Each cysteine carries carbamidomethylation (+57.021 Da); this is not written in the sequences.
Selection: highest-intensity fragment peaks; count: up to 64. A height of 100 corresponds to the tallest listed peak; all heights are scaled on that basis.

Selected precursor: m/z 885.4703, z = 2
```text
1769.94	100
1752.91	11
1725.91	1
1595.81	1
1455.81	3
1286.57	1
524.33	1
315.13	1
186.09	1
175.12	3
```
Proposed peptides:
1) NAELACEVTLQPLRR [0.60]
Neutral mass: 1768.926 Da
Fragment annotation:
1769.94 → p
175.12 → y1
1455.81 → y12
524.33 → y4-NH3
186.09 → b2
315.13 → b3
1595.81 → b14

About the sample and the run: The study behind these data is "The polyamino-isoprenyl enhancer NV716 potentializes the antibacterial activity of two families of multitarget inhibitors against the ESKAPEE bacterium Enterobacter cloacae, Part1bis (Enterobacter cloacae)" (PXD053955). The origin of the sample is Enterobacter cloacae. Conditions of this sample: strain: ATCC 23355; material: cell lysate; extract: streptavidin enrichment of click-labelled proteins. Protease for the digest: trypsin. The data come from Q Exactive Plus. These are deconvoluted peaks, so an ion of higher charge, the precursor included, can appear at its 1+ m/z.